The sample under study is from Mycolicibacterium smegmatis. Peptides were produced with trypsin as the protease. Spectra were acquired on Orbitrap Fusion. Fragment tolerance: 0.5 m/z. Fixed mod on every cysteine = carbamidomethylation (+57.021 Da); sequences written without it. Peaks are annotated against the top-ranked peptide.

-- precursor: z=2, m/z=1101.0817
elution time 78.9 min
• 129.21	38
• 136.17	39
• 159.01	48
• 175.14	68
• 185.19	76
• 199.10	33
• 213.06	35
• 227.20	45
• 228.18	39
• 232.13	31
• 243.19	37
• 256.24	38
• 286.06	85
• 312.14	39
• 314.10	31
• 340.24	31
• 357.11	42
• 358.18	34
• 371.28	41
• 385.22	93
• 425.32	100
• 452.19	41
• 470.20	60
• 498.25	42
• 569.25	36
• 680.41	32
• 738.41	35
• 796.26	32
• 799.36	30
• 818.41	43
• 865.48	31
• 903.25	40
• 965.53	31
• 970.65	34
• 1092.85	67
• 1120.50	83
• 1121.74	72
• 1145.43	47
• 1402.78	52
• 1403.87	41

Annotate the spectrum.
y1 175.14
y2 312.14
y3 425.32
y6 738.41
y10 1120.50
y13 1402.78
b3 286.06
b4 385.22
b5 498.25
b6 569.25
b8 799.36
b7-18 680.41
a2 159.01
y13 13C 1403.87

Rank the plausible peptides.
ADVVLAETPANPGLDVVDLHR
Confidence: near certain
Runners-up: none

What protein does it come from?
Cys/Met metabolism pyridoxal-phosphate-dependent enzyme (MSMEI_2334, I7FZX1), residues 136 to 156.